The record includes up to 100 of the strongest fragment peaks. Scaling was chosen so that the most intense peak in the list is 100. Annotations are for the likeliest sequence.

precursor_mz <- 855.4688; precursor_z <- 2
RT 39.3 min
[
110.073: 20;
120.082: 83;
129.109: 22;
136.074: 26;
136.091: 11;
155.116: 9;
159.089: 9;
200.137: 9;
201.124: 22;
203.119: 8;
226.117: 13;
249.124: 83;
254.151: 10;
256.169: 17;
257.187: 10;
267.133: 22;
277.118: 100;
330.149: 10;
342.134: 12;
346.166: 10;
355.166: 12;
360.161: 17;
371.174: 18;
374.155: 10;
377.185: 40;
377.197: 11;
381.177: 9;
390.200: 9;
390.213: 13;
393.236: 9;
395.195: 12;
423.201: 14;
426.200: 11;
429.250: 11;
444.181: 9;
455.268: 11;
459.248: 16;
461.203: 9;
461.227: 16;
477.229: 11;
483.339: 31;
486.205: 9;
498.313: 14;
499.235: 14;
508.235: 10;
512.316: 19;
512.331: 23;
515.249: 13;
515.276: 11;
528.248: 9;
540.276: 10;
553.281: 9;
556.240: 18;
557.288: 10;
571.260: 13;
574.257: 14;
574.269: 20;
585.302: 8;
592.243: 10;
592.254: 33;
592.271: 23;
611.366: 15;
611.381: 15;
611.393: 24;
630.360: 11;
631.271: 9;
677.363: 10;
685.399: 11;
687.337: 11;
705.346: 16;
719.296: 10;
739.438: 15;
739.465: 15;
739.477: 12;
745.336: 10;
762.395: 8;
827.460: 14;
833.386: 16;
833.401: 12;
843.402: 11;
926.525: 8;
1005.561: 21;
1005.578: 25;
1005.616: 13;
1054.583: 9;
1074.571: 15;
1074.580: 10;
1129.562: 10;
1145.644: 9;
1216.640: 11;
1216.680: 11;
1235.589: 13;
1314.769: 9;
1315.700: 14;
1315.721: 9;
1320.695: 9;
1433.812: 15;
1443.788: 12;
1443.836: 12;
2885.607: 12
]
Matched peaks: y2 +FT (267.133), y3 +Q (395.195), y10 (1005.578), y13 +SDI (1320.695), y14 +I (1433.812), b2 +FE (277.118), b3 +I (390.200), b4 +S (477.229), b5 +D (592.254), b6 +I (705.346), b7 +G (762.395), b8 +A (833.401), b10 +KI (1074.580), b11 +A (1145.644), b12 +A (1216.640), b13 +V (1315.721), b14 +Q (1443.788), y3-18 (377.185), b5-18 (574.257), b6-18 (687.337), a2 (249.124), int IAA (256.169), imm F (120.082)
Best match: FEISDIGAKIAAVQFT
How sure: 0.99
Modified residues: none; Theoretical neutral mass: 1708.9036 Da; Explained intensity: 36%; Protein: Cochlin (COCH, O43405); Position in protein: 397-412; Protein's organism: Homo sapiens; Observed mass: 1708.923 Da

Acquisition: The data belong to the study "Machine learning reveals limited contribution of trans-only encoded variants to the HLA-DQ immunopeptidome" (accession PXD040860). The analysed material came from Homo sapiens. Sample conditions: run type: fraction series; strain: IHW09090; material: HLA-homozygous B lymphoblastoid cells; medium: RPMI with 15% fetal bovine serum and sodium pyruvate; extract: HLA-DQ-bound peptides (SPVL3 antibody affinity eluate); fraction: RP-HPLC fraction 25. The peptides under study were measured in the absence of a protease digestion step. Tandem mass spectra were obtained on TripleTOF 5600.